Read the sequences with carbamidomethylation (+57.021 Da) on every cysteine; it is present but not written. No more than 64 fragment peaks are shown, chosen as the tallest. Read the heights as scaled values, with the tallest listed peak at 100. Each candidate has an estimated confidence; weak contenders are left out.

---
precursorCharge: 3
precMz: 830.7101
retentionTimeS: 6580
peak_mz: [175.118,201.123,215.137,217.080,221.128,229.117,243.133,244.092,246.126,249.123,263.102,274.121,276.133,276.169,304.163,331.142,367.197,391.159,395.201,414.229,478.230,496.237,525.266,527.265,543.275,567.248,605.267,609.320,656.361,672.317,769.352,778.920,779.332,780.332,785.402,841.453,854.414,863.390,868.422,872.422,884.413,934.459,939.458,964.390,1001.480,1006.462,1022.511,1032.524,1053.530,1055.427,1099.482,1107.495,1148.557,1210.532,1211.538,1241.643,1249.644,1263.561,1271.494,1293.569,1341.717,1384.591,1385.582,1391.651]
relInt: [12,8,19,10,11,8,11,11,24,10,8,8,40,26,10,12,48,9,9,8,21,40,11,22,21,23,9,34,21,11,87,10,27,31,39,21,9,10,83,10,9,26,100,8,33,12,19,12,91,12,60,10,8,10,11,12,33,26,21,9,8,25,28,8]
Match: IGDKELESEFDQCAVCIEGYK, 99%
PTMs: only the fixed ones; Calculated monoisotopic mass: 2489.1090 Da; Explained intensity: 57%; Cleavages seen: 15 of 20; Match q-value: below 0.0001; Species: Mytilus edulis; Observed mass: 2489.108 Da
What each peak is:
215.137: EL-28 internal
217.080: ES internal
243.133: EL internal
244.092: DQ internal
246.126: CI-28 internal
263.102: FD internal
274.121: CI internal
331.142: CAV internal
367.197: y3
391.159: FDQ internal
414.229: b4
478.230: y4-18
496.237: y4
525.266: b5-18
543.275: b5
605.267: y10-18^2
609.320: y5
656.361: b6
769.352: y6
785.402: b7
854.414: b8-18
868.422: y7
872.422: b8
939.458: y8
1001.480: b9
1099.482: y9
1148.557: b10
1210.532: y10-17
1211.538: y10-17+i
1263.561: b11
1391.651: b12

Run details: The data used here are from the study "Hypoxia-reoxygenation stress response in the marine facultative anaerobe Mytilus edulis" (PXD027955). The sample comes from Mytilus edulis. Sample conditions: material: digestive gland mitochondria; extract: phosphoprotein enrichment; treatment: hypoxia-reoxygenation (10 min anoxia, 15 min reoxygenation). Protease used: trypsin. Acquisition instrument: Q Exactive.